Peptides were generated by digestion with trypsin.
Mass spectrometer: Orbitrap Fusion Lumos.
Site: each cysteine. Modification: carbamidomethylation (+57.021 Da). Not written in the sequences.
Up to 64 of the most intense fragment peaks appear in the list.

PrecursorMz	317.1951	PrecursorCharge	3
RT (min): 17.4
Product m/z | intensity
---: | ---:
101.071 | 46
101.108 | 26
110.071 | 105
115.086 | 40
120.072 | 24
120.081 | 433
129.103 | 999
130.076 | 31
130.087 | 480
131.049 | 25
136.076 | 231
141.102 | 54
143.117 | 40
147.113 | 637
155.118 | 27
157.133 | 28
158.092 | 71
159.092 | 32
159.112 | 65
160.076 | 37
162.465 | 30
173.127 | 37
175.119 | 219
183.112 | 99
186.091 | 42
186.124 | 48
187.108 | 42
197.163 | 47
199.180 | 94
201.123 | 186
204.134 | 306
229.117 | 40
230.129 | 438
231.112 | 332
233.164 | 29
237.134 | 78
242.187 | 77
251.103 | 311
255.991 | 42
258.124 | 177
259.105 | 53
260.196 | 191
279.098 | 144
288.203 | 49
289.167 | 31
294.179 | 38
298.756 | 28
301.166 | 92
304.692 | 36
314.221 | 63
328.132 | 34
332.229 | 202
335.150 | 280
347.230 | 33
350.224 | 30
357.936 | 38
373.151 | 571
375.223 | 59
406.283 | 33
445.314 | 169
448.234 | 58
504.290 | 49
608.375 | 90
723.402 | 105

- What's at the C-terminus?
  K, lysine.

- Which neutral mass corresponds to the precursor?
  948.563 Da, from (m/z − 1.00728) × 3.

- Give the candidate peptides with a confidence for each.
  LLDYLKGK
Assignment confidence: 0.99

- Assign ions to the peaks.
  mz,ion
129.103,y1-H2O
147.113,y1
130.087,y1-NH3
204.134,y2
136.076,immonium Y
332.229,y3
445.314,y4
723.402,y6
199.180,a2
608.375,y5
314.221,y3-H2O
186.124,y2-H2O
187.108,y2-NH3
304.692,y5(2+)
101.108,immonium K

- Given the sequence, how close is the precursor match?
  The theoretical value, m/z 317.1954, yields a relative error of -1.0 ppm.